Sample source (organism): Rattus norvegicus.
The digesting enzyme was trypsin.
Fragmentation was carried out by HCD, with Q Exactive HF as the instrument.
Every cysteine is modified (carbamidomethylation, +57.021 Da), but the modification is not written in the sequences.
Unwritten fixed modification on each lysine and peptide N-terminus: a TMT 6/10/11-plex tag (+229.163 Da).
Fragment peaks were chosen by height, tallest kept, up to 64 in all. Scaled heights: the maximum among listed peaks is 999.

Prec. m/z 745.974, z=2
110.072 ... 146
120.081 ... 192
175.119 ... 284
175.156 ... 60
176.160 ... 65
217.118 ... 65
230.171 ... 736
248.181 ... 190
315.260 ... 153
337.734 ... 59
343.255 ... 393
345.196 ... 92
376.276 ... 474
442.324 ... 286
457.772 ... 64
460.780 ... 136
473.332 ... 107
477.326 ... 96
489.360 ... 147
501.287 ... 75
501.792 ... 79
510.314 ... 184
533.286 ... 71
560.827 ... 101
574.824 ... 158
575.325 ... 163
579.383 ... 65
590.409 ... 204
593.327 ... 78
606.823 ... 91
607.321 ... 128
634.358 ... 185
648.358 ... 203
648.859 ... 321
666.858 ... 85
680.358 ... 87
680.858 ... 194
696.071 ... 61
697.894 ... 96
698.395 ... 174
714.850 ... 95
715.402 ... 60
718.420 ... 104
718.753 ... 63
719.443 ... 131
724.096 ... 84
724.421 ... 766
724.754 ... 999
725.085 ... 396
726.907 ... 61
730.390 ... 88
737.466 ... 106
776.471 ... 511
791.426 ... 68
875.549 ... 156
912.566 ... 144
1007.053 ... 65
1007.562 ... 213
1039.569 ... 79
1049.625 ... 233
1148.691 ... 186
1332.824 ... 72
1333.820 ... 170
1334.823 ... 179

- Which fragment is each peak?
  110.072 immonium H; 175.119 y1; 230.171 intact tag; 315.260 a1; 343.255 b1; 442.324 b2; 460.780 b6 2+; 510.314 b7 2+; 579.383 b3; 737.466 parent-NH3 2+; 912.566 y8; 1049.625 y9; 1148.691 y10

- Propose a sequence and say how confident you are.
  LVHNLNVILAR
Estimated confidence: very high, 99%

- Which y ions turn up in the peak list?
  y1, y8, y9 and y10.

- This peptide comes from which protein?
  Alpha-2-macroglobulin receptor-associated protein (Lrpap1, Q99068), residues 114 to 124.

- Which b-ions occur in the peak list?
  b1, b2, b3, b6 and b7.